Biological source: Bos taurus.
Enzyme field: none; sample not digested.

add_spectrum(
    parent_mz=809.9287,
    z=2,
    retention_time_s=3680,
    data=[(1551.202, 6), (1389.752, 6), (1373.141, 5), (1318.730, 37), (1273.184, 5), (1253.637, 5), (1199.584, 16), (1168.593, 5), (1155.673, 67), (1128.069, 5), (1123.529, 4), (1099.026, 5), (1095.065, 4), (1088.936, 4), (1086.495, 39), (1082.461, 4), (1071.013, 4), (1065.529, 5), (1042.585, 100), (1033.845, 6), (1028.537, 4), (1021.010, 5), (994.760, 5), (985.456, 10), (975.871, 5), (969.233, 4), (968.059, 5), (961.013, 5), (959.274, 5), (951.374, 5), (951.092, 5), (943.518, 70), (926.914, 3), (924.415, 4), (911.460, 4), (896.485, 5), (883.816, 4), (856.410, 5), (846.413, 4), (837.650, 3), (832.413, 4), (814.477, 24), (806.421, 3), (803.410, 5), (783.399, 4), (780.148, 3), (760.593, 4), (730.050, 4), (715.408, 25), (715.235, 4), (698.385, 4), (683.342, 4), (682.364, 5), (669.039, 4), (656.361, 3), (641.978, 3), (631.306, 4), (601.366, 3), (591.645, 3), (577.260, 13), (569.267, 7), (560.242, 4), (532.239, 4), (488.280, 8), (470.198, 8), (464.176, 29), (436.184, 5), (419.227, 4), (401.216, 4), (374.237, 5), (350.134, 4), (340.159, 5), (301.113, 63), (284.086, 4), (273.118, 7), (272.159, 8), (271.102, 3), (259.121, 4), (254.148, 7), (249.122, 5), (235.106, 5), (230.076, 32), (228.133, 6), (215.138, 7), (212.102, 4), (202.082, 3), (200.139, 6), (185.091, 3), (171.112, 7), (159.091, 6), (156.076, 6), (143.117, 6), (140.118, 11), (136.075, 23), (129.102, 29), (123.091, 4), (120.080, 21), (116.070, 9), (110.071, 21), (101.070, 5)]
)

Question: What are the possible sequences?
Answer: NDAYLVEVNLNNIK - 99%

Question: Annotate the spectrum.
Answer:
  129.10 y_1-H2O
  136.08 Imm-Y
  200.14 int(NL-CO)
  202.08 a_2
  228.13 int(NL)
  230.08 b_2
  235.11 int(AY)
  273.12 a_3
  284.09 b_3-NH3
  301.11 b_3
  350.13 int(DAY)
  374.24 y_3
  436.18 a_4
  464.18 b_4
  488.28 y_4
  577.26 b_5
  601.37 y_5
  698.39 y_6-NH3
  715.41 y_6
  814.48 y_7
  943.52 y_8
  1042.59 y_9
  1155.67 y_10
  1318.73 y_11
Apparently also in the isolation window: AVTFITESSLVAAGHD, 2+, precursor 809.41. Ions: b_2 171.11, y_2 271.10, b_3 272.16, b_4 419.23, y_5 470.20, y_6 569.27, y_9 856.41, y_10 985.46, y_11 1086.50, y_12 1199.58